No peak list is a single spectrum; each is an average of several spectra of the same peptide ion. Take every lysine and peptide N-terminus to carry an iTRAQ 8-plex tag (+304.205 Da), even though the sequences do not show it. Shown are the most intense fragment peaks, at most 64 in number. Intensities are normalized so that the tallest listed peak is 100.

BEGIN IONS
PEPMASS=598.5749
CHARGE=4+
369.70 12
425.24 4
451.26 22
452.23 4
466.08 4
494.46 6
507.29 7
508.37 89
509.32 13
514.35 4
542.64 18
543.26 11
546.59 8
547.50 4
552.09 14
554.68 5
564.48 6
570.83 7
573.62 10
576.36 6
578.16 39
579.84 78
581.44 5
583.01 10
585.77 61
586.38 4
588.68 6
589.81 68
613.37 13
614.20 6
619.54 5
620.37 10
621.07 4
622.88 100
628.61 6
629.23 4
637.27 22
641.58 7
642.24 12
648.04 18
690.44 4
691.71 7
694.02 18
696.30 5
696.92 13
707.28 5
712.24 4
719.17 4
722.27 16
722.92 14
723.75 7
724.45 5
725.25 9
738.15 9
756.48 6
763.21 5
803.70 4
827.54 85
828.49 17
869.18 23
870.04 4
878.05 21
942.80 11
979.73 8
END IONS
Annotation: y4 2+ 369.70; y1 451.26; y1 isotope 452.23; y2 508.37; y2 isotope 509.32; b7 2+ or y3-NH3 620.37; y3 637.27; b8 2+ 694.02; b9 2+ 722.27; y4 738.15; b11 2+ 827.54; b12-H2O 2+ 869.18; b12 2+ 878.05; b13 2+ 942.80
Suggested sequence: IFFHGWFM[Oxidation]GPLTEGK
Chance of being right: 0.50
Competing matches: IFFHGW[Oxidation]FMGPLTEGK (0.45)
Too few site-determining ions to place the modification firmly.

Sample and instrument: Sample source (organism): Arabidopsis thaliana. These are CID spectra. Fragment m/z values are accurate only to about 0.5.